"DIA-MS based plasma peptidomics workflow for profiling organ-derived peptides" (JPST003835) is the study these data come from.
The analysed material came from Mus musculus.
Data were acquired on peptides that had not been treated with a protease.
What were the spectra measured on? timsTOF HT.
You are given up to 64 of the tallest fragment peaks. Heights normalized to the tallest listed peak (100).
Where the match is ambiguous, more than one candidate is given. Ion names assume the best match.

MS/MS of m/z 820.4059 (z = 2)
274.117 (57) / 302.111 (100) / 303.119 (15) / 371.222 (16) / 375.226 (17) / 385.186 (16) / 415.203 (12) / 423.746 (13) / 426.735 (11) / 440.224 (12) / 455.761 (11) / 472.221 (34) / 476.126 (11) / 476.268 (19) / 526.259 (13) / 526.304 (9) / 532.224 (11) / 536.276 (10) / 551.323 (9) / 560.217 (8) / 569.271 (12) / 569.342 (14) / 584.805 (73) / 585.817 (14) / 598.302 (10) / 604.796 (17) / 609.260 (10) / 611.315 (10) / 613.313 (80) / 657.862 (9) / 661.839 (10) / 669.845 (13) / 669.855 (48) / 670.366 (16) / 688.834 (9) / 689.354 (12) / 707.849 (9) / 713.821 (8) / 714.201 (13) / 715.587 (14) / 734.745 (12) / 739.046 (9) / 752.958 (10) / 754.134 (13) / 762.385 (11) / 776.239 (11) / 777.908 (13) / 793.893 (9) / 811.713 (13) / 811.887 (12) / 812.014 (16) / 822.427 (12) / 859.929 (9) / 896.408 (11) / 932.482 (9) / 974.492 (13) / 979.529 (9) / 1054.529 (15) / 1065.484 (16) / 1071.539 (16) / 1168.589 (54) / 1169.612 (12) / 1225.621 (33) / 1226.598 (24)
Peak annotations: b2 302.11, y12^2 613.31, y11^2 584.81, a2 274.12, y11 1168.59, y13^2 669.86, b4 472.22, y12 1225.62, y4 476.27, y3 375.23, y12-NH3^2 604.80, y10 1071.54, internal NNGV 385.19, b10 1065.48, y10-NH3 1054.53, y9 974.49, b5 569.27, precursor-NH3^2 811.89, b3 415.20, y10^2 536.28, b13-NH3^2 688.83
Sequence: DWIGPPNNNGVTKEV (0.99)
Precursor mass error: -1.8 ppm | Matched intensity: 57% | Bonds covered: 8 of 14 | Observed mass: 1638.797 Da | Order not fixed by the main ion series: D1-W2, N7-G10, K13-V15